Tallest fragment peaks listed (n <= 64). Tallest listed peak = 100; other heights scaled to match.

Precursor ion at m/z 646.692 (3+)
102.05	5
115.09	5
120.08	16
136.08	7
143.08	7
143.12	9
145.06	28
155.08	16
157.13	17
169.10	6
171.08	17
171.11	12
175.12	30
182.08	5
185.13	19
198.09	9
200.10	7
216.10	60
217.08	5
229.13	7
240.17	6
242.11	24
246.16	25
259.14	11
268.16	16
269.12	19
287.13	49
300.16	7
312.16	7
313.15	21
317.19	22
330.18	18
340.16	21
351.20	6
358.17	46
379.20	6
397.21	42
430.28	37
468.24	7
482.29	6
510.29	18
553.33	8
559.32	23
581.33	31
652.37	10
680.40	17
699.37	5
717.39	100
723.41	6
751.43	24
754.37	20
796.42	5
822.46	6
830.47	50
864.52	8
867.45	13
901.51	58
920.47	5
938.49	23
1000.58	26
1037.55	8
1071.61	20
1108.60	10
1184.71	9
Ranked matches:
#1 SGAAAPGLELAVALASELAAR: 99%
Cleavages seen: 15 of 20; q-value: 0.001; Order not fixed by the main ion series: S1-G2, P6-E9, A15-S16
Peak assignments:
102.05	5 = immonium E
115.09	5 = internal-AA-CO
120.08	16 = ?
136.08	7 = ?
143.08	7 = internal-AA
143.12	9 = internal-GL-CO
145.06	28 = b2
155.08	16 = internal-PG
157.13	17 = internal-LA-CO
169.10	6 = internal-AP
171.08	17 = ?
171.11	12 = internal-GL
175.12	30 = y1
182.08	5 = ?
185.13	19 = internal-LA
198.09	9 = b3-H2O
200.10	7 = internal-GAA
216.10	60 = b3
217.08	5 = internal-SE
229.13	7 = y2-NH3
240.17	6 = ?
242.11	24 = ?
246.16	25 = y2
259.14	11 = a4
268.16	16 = internal-PGL
269.12	19 = b4-H2O
287.13	49 = b4
300.16	7 = y3-NH3
312.16	7 = ?
313.15	21 = ?
317.19	22 = y3
330.18	18 = a5
340.16	21 = b5-H2O
351.20	6 = ?
358.17	46 = b5
379.20	6 = ?
397.21	42 = internal-PGLE
430.28	37 = y4
468.24	7 = ?
482.29	6 = ?
510.29	18 = internal-PGLEL
553.33	8 = ?
559.32	23 = y5
581.33	31 = internal-PGLELA
652.37	10 = ?
680.40	17 = ?
699.37	5 = y7-H2O
717.39	100 = y7
723.41	6 = ?
751.43	24 = ?
754.37	20 = b9
796.42	5 = ?
822.46	6 = ?
830.47	50 = y8
864.52	8 = ?
867.45	13 = b10
901.51	58 = y9
920.47	5 = b11-H2O
938.49	23 = b11
1000.58	26 = y10
1037.55	8 = b12
1071.61	20 = y11
1108.60	10 = b13
1184.71	9 = ?

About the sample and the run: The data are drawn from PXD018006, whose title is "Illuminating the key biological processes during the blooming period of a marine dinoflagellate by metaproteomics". Source species: Prorocentrum donghaiense. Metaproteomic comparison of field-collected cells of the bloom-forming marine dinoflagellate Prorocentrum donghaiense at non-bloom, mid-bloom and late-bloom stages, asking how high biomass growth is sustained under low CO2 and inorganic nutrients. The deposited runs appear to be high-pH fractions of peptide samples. Sample details: material: cells (field phytoplankton); setting: coastal sea, dinoflagellate bloom area; extract: tryptic peptides, high-pH reversed-phase fraction. Protein cleavage by trypsin. The instrument was Q Exactive HF, and the fragmentation method was HCD.